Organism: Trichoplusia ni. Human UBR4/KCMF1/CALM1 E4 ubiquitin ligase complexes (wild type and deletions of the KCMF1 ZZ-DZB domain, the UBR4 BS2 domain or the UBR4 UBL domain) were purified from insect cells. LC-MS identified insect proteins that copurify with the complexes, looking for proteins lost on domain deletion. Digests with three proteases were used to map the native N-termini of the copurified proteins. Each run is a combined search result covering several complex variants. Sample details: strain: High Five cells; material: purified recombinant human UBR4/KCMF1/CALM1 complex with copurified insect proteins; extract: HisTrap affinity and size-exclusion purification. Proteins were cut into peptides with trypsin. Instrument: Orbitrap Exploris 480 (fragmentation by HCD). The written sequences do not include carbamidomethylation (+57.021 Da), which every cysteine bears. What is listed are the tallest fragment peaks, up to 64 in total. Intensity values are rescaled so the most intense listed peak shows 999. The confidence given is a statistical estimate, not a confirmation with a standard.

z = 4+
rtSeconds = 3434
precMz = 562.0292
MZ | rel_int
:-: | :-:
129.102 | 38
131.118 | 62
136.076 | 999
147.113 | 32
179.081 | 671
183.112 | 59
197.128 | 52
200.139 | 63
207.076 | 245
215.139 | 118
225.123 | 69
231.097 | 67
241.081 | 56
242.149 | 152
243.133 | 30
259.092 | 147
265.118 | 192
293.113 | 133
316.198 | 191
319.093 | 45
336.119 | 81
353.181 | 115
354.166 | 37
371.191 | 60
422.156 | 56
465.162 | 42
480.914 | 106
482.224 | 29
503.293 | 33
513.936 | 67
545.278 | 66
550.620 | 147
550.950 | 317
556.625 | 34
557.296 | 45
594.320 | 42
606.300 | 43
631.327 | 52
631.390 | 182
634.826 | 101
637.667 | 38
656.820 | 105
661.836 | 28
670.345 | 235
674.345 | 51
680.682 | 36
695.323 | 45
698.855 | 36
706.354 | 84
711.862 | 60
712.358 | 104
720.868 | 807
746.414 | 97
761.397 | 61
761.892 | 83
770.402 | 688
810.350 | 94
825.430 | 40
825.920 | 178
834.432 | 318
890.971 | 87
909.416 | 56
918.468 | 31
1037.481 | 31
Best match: (carb)-YEELQVTAGRHGDDLRNTK (moderate)
Precursor neutral mass: 2244.088 Da
Marked peaks:
| m/z | ion |
|---|---|
| 129.102 | y1-H2O |
| 136.076 | imm. Y |
| 147.113 | y1 |
| 179.081 | a1 |
| 207.076 | b1 |
| 215.139 | int(EL-CO) |
| 225.123 | int(EL-H2O) |
| 231.097 | int(EE-CO) |
| 241.081 | int(EE-H2O) |
| 242.149 | int(LQ) |
| 243.133 | int(EL) |
| 259.092 | int(EE) |
| 316.198 | y5++ |
| 336.119 | b2 |
| 353.181 | int(ELQ-H2O) |
| 371.191 | int(ELQ) |
| 465.162 | b3 |
| 480.914 | y13+++ |
| 513.936 | y14+++ |
| 556.625 | y15+++ |
| 594.320 | y16+++ |
| 631.390 | y5 |
| 634.826 | y11++ |
| 661.836 | y12-NH3++ |
| 670.345 | y12++ |
| 711.862 | y13-H2O++ |
| 712.358 | y13-NH3++ |
| 720.868 | y13++ |
| 746.414 | y6 |
| 761.397 | y14-H2O++ |
| 761.892 | y14-NH3++ |
| 770.402 | y14++ |
| 825.430 | y15-H2O++ |
| 825.920 | y15-NH3++ |
| 834.432 | y15++ |
| 890.971 | y16++ |
| 918.468 | y8 |